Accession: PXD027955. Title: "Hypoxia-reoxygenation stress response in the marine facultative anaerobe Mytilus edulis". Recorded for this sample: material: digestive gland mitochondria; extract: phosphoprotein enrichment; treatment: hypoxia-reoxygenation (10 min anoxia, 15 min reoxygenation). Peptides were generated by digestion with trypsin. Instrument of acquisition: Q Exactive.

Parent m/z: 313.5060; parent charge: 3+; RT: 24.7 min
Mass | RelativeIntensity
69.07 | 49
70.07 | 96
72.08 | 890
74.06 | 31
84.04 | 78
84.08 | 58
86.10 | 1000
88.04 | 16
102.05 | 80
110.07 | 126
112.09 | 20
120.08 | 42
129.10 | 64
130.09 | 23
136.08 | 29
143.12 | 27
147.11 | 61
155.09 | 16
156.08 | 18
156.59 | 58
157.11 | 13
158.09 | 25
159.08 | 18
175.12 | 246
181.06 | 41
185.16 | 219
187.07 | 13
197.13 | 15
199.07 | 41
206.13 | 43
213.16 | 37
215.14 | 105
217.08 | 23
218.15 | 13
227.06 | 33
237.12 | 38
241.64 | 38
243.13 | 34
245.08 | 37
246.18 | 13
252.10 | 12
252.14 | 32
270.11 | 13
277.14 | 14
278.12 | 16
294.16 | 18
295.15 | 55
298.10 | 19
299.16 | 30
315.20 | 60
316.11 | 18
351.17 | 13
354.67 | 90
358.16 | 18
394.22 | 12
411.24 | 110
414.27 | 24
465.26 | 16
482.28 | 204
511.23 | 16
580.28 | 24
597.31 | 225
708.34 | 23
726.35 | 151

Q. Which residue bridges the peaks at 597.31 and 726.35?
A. Here the gap is 129.04, a match for glutamate (E) with its residue mass of 129.04.

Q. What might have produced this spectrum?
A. VIEDAVHR [firm]

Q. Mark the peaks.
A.
y_1 +R	175.12
y_2++ +H	156.59
y_3 +V	411.24
y_3++	206.13
y_4 +A	482.28
y_4++	241.64
y_5 +D	597.31
y_5++	299.16
y_6 +E	726.35
b_2 +VI	213.16
y_1-H2O	157.11
y_1-NH3	158.09
y_2-H2O	294.16
y_2-NH3	295.15
y_3-NH3	394.22
y_4-NH3	465.26
y_5-NH3	580.28
y_6-H2O	708.34
y_6-H2O++	354.67
a_2	185.16
DA-CO internal	159.08
DA internal	187.07
IE-CO internal	215.14
ED-CO internal	217.08
ED-H2O internal	227.06
IE internal	243.13
ED internal	245.08
EDA-H2O internal	298.10
EDA internal	316.11
IED internal	358.16
immonium V	72.08
immonium E-H2O	84.04
immonium L/I	86.10
immonium D	88.04
immonium E	102.05
immonium H	110.07
immonium R-NH3	112.09

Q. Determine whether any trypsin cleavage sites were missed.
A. No missed sites.